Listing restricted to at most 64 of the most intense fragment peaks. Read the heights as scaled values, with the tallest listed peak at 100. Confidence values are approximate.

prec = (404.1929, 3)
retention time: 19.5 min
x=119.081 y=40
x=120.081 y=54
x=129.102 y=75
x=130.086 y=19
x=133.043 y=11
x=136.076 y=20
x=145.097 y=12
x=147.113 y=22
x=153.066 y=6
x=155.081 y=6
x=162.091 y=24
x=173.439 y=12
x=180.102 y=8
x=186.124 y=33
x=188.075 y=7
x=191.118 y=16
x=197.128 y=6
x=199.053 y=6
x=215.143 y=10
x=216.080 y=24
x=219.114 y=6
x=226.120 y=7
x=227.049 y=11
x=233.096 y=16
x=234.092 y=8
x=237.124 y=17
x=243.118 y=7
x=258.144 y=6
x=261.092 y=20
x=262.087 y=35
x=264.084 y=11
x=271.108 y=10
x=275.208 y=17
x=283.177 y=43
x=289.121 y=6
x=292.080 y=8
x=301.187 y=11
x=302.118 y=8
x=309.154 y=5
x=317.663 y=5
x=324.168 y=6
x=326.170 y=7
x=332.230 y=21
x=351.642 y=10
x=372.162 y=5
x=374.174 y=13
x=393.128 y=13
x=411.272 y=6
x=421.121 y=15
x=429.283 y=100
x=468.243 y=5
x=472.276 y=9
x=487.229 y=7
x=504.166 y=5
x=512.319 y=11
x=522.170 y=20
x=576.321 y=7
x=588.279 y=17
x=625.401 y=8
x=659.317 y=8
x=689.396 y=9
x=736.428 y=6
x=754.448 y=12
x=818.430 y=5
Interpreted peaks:
  147.113 y1
  275.208 y2
  332.230 y3
  429.283 y4
  215.143 y4^2
  576.321 y5
  689.396 y6
  818.430 y7
  262.087 b2
  393.128 b3
  522.170 b4
  129.102 y1-H2O
  130.086 y1-NH3
  411.272 y4-H2O
  512.319 y5-CH4SO
  625.401 y6-CH4SO
  754.448 y7-CH4SO
  504.166 b4-H2O
  234.092 a2
  283.177 internal PGK
  302.118 internal M[Oxidation]PG
  374.174 internal MEL
  421.121 internal C[Carbamidomethyl]ME
  133.043 immonium C(cam)
Rank 1: TC[Carbamidomethyl]MELM[Oxidation]PGKK, secure
Modified residues: carbamidomethylation on C2 and oxidation on M6 | Chemical formula: C49H87N13O16S3 | Monoisotopic mass: 1209.5556 Da | Precursor mass error: +1.1 ppm | Protein: Acetate kinase (ackA, Q8RED7) | Residues whose order the peaks leave open: T1-C2

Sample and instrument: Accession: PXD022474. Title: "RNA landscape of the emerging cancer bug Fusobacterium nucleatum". The sample was sourced from Fusobacterium nucleatum subsp. nucleatum ATCC 23726. Conditions of this sample: strain: ATCC 23726. Peptides were generated by digestion with trypsin. MS instrument: Orbitrap Fusion | fragmentation: HCD.